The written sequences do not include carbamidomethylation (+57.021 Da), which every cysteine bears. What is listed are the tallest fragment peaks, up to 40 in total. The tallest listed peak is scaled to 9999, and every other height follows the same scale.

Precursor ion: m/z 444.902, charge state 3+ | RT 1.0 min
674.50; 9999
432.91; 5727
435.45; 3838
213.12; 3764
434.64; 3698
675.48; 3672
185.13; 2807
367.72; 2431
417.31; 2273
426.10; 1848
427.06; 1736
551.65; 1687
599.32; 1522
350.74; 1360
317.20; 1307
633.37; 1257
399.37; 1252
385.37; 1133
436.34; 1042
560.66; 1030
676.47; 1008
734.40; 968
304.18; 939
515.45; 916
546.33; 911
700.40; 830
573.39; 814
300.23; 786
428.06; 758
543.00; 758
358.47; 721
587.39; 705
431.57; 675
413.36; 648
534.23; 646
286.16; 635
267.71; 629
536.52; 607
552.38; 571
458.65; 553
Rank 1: LVADSITSQ[+0.9840]LER (high)
Calculated monoisotopic mass: 1331.6933 Da; Explained intensity: 36%; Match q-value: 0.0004; Neutral mass: 1331.684 Da; Stretches of unproven order: L1-V2, A3-I6, E11-R12
Assigned peaks:
a2	185.13
b2	213.12
y2-H2O	286.16
b6²⁺	300.23
y2	304.18
y5²⁺	317.20
b7²⁺	350.74
y6²⁺	367.72
b8-H2O²⁺	385.37
y3	417.31
b10²⁺	515.45
y4	546.33
y10²⁺	560.66
b6	599.32
y5	633.37
b7	700.40
y6	734.40

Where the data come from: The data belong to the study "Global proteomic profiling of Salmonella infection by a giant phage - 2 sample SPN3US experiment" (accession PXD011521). Protease for the digest: trypsin. Spectrometer: LTQ Orbitrap Velos. Low-resolution MS/MS; allow 0.5 m/z on fragment masses.